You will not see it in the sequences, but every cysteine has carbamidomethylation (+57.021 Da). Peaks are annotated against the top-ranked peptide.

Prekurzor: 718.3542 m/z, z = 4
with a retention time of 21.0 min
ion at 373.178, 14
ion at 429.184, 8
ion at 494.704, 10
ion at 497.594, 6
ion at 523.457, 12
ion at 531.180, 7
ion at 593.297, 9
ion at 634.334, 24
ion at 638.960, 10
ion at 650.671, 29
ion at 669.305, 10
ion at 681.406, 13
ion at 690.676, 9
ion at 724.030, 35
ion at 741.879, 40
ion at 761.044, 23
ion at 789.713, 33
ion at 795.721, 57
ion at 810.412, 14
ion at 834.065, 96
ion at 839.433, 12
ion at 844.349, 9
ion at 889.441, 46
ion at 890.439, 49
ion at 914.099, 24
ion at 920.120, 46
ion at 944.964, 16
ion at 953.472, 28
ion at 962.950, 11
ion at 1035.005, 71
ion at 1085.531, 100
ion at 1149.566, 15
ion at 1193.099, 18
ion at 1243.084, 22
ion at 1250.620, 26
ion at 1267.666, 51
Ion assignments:
1267.666	y(11)
634.334	y(11)^2
741.879	y(14)^2 +GSA
810.412	y(15)^2 +H
889.441	y(17)^2 +TG
593.297	y(17)^3
953.472	y(18)^2 +Q
1035.005	y(19)^2 +Y
1085.531	y(20)^2 +T
724.030	y(20)^3
1149.566	y(21)^2 +Q
795.721	y(22)^3 +S
834.065	y(23)^3 +D
1250.620	y(11)-NH3
944.964	y(18)-NH3^2
Call: ISGLDSQTYQTGHGSAPPPRDESTLQK 90%
Elemental formula: C121H192N36O45 | Precursor error: +1.2 ppm | Backbone bonds with an ion: 10 of 26 | Order taken from the database: I1-L4, T11-G12, G14-A16, P17-K27

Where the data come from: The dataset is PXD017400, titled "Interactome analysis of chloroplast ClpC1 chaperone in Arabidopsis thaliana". Sample organism: Arabidopsis thaliana. Sample conditions: material: rosette leaf, StrepTactin affinity eluate. The proteins were cleaved with trypsin. Instrument | Q Exactive.